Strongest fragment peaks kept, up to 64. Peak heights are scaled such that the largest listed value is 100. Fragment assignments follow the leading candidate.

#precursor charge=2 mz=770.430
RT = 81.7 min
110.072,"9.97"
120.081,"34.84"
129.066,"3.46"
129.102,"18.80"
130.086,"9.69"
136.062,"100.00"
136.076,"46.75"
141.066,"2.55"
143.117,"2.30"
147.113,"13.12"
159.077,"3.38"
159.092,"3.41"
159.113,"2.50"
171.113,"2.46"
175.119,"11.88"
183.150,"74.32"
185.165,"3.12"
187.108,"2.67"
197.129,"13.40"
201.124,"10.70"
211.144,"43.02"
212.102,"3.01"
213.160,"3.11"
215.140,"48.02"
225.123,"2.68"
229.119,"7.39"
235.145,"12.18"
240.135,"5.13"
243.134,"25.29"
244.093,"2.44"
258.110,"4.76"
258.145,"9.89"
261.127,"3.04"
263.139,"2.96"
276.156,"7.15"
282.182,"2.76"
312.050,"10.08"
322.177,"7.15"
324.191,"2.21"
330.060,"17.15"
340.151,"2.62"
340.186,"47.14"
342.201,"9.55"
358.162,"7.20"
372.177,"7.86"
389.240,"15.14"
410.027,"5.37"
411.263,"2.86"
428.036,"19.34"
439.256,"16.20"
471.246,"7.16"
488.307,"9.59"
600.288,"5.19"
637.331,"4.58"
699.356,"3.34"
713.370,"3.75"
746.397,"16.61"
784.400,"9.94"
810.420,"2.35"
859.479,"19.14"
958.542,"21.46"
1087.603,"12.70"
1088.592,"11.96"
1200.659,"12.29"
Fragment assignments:
215.140: a2
340.186: b3
243.134: b2
958.542: y8
859.479: y7
129.102: y1-H2O
746.397: y6
439.256: internal PLEV
389.240: y3
147.113: y1
1087.603: y9
1200.659: y10
258.145: y2-H2O
130.086: y1-NH3
488.307: y4
342.201: internal LEV
372.177: internal LEE
358.162: internal EEV
471.246: internal EVLE
276.156: y2
322.177: b3-H2O
225.123: b2-H2O
340.151: internal EEV-H2O
324.191: internal LEV-H2O
Best candidate: ELPLEVLEEVLEK
How sure: very high, 99%
Modified residues: none
Elemental formula: C70H118N14O24
Share of listed intensity explained: 40%
Measured neutral mass: 1538.845 Da
Residues the ladder does not order: E1-L2

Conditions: Runs appear to be phosphoproteomic analyses (HAMMOC phosphopeptide enrichment) of Klebsiella pneumoniae and a magA-related sample. Proteins were digested with trypsin.